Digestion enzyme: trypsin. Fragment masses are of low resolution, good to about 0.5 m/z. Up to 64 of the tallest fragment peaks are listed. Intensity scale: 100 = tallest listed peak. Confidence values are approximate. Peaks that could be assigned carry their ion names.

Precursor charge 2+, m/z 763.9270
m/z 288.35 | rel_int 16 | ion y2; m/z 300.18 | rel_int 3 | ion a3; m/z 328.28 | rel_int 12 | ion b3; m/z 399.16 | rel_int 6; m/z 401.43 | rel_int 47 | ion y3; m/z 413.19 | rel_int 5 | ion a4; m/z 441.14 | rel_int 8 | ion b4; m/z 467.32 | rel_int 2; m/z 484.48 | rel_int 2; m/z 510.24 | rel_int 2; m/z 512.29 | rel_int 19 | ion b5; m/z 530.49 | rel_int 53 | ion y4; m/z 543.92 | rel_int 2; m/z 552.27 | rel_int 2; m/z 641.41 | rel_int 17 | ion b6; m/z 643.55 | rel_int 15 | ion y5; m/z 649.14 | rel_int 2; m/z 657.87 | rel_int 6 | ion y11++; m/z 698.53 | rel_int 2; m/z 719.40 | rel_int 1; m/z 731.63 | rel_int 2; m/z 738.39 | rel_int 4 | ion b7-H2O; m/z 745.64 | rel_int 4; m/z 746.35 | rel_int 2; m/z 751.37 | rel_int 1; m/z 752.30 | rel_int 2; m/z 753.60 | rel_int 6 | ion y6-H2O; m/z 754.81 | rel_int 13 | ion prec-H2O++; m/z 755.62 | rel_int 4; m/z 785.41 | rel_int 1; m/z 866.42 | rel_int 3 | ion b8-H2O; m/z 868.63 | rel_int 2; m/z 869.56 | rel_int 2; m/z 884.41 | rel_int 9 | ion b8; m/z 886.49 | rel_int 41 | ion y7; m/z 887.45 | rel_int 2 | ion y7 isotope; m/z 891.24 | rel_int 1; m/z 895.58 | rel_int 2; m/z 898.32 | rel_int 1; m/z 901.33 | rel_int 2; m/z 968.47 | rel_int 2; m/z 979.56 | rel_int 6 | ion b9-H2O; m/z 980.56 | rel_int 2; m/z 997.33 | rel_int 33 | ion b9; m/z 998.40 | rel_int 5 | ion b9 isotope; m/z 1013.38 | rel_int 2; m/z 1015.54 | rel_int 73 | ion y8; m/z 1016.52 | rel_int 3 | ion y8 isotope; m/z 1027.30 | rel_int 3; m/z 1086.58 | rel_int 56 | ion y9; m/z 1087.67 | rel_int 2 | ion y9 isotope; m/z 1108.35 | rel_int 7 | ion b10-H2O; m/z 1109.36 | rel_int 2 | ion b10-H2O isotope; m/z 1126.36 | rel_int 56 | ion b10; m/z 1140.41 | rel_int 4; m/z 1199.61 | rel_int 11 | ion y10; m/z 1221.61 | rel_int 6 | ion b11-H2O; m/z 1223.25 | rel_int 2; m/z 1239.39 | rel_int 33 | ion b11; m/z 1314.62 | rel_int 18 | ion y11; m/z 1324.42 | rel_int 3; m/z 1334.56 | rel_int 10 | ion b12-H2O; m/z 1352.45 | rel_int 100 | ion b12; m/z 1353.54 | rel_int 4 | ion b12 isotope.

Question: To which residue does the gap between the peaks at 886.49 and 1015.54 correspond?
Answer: The gap is 129.05, which matches glutamate (E), residue mass 129.04.

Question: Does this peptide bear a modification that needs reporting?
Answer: No, none to report.

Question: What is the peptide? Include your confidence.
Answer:
- VLDLAEDQLELIR (very high, 99%)

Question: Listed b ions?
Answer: b3, b4, b5, b6, b8, b9, b10, b11 and b12.

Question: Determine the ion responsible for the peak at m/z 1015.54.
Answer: The signal at m/z 1015.54 corresponds to y8, namely the last 8 residues (EDQLELIR), charge 1+.

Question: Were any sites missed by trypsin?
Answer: Count: 0.